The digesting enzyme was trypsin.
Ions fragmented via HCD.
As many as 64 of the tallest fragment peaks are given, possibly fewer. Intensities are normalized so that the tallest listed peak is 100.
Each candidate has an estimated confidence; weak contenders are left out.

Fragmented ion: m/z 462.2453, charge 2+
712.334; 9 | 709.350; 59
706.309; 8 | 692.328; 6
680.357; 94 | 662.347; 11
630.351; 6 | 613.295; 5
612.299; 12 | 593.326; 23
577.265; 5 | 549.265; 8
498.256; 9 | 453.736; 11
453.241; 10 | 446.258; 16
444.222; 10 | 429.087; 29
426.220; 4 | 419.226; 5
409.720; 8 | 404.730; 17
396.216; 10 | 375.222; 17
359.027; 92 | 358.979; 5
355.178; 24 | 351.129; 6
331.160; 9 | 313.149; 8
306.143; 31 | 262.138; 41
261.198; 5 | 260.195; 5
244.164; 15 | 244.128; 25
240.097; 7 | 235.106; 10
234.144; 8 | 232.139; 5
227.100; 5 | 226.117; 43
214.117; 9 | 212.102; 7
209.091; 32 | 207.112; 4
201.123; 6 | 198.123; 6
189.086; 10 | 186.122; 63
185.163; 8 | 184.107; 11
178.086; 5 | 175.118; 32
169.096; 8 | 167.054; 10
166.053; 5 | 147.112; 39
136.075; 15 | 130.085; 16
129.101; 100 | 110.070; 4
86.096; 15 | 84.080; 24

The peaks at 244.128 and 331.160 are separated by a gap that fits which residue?
With a residue mass of 87.032, serine (S) matches the gap of 87.032.

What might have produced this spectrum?
DKSFAIDK - 99%

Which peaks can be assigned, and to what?
147.112 y1, 262.138 y2, 375.222 y3, 446.258 y4, 593.326 y5, 680.357 y6, 404.730 y7++, 244.128 b2, 331.160 b3, 549.265 b5, 662.347 b6, 129.101 y1-H2O, 130.085 y1-NH3, 396.216 y7-NH3++, 226.117 b2-H2O, 227.100 b2-NH3, 313.149 b3-H2O, 453.241 precursor-H2O++, 306.143 internal SFA, 419.226 internal SFAI, 84.080 imm. K-NH3, 86.096 imm. L/I

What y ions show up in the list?
y1, y2, y3, y4, y5, y6 and y7.